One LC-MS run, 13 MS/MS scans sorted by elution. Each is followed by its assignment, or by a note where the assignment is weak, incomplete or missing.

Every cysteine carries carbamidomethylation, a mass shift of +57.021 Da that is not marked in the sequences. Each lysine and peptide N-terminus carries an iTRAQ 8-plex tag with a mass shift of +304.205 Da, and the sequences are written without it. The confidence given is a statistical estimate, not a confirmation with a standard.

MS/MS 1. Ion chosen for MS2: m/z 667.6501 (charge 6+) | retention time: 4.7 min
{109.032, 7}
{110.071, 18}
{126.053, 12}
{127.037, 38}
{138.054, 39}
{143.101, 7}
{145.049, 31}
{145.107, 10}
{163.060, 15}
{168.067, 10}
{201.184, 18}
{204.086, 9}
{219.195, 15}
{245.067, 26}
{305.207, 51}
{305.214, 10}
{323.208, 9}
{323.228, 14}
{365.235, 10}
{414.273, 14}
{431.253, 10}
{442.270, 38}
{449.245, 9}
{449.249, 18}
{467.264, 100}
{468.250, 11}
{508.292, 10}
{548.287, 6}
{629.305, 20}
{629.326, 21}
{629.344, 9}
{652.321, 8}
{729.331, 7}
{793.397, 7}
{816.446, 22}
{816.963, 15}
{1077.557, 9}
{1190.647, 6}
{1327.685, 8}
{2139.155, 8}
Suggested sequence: none found
Neutral mass: 3999.857 Da

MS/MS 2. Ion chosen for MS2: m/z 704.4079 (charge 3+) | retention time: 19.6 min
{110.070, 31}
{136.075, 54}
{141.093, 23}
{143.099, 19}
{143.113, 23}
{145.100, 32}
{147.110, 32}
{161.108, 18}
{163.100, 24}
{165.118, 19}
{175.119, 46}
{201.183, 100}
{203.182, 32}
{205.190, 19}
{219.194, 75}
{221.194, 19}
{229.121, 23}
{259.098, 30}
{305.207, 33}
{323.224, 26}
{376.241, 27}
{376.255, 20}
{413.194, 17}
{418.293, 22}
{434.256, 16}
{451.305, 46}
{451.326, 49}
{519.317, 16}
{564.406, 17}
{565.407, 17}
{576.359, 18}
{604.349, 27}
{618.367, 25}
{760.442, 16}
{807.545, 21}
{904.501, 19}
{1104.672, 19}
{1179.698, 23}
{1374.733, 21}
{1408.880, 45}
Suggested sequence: KAELETNLTTNLR - low, 55% or none of these - low, 45%
Neutral mass: 2110.202 Da
Peak identities:
175.119	y1
604.349	y5
1179.698	b5
1374.733	y12

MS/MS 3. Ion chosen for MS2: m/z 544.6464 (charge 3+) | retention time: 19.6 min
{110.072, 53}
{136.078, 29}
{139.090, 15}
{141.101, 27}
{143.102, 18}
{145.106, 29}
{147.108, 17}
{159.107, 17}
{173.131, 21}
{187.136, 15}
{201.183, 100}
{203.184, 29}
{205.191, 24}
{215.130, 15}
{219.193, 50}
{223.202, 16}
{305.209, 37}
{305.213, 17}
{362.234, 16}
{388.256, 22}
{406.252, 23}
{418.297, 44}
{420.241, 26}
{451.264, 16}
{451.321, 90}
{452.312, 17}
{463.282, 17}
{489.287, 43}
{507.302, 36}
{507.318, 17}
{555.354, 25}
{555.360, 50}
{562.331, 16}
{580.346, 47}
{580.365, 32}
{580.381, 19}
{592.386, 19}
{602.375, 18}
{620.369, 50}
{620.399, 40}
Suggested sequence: TTLMTSIEK - low, 40% or none of these - low, 60%
Neutral mass: 1630.917 Da
Peak identities:
305.213	whole tag
406.252	b1
451.321	y1
507.302	b2
580.365	y2
592.386	a3
602.375	b3-H2O
620.399	b3

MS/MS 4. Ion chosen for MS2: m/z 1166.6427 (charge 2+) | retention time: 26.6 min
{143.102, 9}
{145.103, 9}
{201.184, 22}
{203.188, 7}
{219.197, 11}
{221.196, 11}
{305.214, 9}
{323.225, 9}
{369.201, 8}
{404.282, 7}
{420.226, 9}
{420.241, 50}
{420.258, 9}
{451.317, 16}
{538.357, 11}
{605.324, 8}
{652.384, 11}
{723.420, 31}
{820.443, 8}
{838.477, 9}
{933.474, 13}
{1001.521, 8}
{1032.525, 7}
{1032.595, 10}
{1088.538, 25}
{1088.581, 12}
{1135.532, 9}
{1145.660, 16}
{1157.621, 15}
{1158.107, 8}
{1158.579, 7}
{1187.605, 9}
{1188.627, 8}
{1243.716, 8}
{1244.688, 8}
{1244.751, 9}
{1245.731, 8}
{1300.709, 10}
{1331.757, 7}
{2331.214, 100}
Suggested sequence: not identified
Neutral mass: 2331.271 Da

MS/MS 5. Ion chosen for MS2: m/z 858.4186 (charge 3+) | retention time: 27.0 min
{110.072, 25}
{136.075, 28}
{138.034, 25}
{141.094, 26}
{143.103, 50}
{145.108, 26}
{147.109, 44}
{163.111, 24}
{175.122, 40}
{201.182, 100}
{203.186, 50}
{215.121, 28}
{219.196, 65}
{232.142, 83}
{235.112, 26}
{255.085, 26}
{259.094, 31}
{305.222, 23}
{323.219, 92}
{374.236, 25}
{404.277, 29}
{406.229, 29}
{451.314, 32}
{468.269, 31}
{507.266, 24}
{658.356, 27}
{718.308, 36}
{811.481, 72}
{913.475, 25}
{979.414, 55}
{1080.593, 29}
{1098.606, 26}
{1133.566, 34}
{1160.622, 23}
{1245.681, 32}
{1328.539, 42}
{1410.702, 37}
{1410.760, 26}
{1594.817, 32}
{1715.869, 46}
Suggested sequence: LGSYDAHDYIVTGLAWAFGGR - very low, 35% or YLSFMDAYSGYNQIRM[+15.9949]HR via the M+1 peak - very low, 5% or none of these - low, 60%
More than one peptide fits the precursor and some of the fragments.
Neutral mass: 2572.234 Da
Peak identities for the leading candidate:
110.072	imm(H)
136.075	imm(Y)
175.122	y1
232.142	y2
507.266	y5
1410.760	y13
1715.869	y16-H2O

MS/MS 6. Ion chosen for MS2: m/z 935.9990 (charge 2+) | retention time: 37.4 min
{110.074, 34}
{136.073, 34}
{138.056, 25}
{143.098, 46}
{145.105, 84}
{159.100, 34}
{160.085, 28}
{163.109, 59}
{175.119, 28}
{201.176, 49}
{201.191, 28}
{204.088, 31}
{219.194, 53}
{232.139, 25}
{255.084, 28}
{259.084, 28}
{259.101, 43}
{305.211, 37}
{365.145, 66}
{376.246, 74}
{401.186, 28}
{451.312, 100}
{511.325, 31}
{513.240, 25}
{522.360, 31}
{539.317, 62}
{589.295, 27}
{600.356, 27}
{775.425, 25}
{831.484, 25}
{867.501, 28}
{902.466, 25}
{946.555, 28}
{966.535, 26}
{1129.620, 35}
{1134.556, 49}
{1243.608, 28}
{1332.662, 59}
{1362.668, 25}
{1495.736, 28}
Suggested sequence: AYPTPTALYDDLAR - low, 60% or none of these - low, 40%
Neutral mass: 1869.983 Da
Peak identities:
136.073	imm(Y)
175.119	y1
305.211	whole tag
376.246	b1
511.325	a2
539.317	b2
589.295	y5
1332.662	y12
1495.736	y13

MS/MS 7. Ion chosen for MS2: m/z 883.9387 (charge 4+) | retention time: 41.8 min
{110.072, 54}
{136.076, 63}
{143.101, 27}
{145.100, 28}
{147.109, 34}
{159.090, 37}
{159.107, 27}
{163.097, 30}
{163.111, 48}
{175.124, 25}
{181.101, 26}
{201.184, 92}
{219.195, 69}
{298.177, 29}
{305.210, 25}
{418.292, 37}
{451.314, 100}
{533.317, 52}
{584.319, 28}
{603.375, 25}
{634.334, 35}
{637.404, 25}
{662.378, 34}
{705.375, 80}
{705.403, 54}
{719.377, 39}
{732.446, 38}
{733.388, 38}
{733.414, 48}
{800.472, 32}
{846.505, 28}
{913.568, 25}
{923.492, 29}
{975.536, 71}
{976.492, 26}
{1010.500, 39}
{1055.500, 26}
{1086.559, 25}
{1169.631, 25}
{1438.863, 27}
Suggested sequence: no confident match
Neutral mass: 3531.726 Da

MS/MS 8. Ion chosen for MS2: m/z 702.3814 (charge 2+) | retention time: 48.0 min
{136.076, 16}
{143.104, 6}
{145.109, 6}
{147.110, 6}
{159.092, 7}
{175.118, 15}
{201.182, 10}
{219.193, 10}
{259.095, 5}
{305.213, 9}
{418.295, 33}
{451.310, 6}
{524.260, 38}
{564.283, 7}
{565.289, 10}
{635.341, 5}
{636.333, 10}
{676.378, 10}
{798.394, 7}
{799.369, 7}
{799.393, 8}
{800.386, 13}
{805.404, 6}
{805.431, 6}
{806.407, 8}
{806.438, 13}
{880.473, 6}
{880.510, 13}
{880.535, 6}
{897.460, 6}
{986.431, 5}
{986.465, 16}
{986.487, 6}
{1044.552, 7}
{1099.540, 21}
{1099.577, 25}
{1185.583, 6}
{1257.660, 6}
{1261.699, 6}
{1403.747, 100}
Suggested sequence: unidentified
Neutral mass: 1402.748 Da

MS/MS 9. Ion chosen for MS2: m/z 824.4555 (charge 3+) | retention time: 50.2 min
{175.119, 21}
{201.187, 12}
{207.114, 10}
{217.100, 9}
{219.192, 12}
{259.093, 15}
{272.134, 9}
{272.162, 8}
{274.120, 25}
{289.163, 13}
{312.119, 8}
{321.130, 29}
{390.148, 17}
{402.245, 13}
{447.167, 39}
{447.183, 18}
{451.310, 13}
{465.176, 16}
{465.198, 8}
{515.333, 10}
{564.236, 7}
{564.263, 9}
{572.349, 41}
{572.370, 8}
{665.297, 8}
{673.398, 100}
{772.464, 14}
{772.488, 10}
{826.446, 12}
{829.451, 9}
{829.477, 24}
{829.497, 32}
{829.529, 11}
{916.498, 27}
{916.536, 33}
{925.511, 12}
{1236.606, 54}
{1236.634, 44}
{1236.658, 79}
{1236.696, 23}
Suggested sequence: TVSYAVIEGDLLEYYK - low, 40% or PLLSGVAYAQRVVHSERER - very low, 20% or none of these - low, 40%
More than one peptide fits the precursor and some of the fragments.
Neutral mass: 2470.345 Da
Peak identities for the leading candidate:
451.310	y1
826.446	b5

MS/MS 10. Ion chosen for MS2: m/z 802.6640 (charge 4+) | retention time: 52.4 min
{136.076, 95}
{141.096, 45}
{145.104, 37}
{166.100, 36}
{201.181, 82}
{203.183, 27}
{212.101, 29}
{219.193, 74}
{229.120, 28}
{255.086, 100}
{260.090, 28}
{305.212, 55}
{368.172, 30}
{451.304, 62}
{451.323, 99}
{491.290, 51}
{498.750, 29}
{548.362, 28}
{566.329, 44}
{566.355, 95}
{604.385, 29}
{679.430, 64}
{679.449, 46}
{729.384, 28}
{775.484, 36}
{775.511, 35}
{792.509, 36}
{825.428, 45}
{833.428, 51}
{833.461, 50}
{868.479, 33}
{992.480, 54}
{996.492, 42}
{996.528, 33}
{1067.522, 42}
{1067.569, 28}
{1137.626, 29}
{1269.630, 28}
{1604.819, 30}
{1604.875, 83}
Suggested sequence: NSWQDGVLGTNCAIPPNSNYTYK - low, 60% or none of these - low, 40%
Neutral mass: 3206.627 Da
Peak identities:
136.076	imm(Y)
305.212	whole tag
451.323	y1
992.480	b6

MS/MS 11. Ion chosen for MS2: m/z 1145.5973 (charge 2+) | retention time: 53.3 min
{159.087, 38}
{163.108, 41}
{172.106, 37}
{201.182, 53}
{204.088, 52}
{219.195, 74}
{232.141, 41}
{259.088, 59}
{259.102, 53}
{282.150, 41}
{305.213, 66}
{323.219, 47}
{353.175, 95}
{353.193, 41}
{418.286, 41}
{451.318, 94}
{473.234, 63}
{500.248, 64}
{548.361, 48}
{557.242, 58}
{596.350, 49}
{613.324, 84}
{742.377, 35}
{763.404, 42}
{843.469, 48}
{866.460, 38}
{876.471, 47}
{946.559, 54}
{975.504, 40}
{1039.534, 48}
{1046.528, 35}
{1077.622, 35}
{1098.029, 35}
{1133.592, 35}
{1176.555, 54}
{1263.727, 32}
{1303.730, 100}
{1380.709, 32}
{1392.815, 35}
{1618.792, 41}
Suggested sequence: no confident match
Neutral mass: 2289.180 Da

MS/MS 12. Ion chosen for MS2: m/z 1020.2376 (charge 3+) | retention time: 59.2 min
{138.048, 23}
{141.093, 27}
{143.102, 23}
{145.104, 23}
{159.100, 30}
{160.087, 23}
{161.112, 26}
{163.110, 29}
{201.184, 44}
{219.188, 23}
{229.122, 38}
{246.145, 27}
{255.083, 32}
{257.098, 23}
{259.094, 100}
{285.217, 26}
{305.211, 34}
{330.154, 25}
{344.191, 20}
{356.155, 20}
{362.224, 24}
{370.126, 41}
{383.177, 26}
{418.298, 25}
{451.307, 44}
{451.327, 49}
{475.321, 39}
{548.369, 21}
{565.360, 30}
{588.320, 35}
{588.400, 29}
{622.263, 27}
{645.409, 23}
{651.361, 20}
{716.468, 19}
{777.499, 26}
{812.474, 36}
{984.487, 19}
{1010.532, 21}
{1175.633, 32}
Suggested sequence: ILFHDMNLDKHEAIRGSNAIR - very low, 35% or ISYSHM[+15.9949]VNAVINGRVYDRLVK - very low, 10% or none of these - low, 55%
More than one peptide fits the precursor and some of the fragments.
Neutral mass: 3057.691 Da
Peak identities for the leading candidate:
305.211	whole tag
418.298	b1
588.320	b7++
1175.633	b7

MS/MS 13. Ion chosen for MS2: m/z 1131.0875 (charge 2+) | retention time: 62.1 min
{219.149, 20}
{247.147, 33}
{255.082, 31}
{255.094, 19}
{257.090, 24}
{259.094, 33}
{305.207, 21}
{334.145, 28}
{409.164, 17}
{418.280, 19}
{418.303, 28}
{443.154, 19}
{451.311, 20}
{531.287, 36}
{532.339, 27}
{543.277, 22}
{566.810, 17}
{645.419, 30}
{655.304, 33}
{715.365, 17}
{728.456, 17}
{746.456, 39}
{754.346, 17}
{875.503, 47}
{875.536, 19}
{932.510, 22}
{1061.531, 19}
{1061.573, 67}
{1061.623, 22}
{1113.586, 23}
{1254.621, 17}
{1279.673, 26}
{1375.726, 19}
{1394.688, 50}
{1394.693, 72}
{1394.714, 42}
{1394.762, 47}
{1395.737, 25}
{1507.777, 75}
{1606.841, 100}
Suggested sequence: no reliable match
Neutral mass: 2260.160 Da

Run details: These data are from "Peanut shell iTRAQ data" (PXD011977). The biological source of the sample is Arachis hypogaea. Experimental condition: run type: fraction series; material: shell; extract: high-pH reversed-phase peptide fraction; itraq channels: mixed treatment conditions. Proteins were cut into peptides with trypsin. For these measurements the instrument was TripleTOF 5600.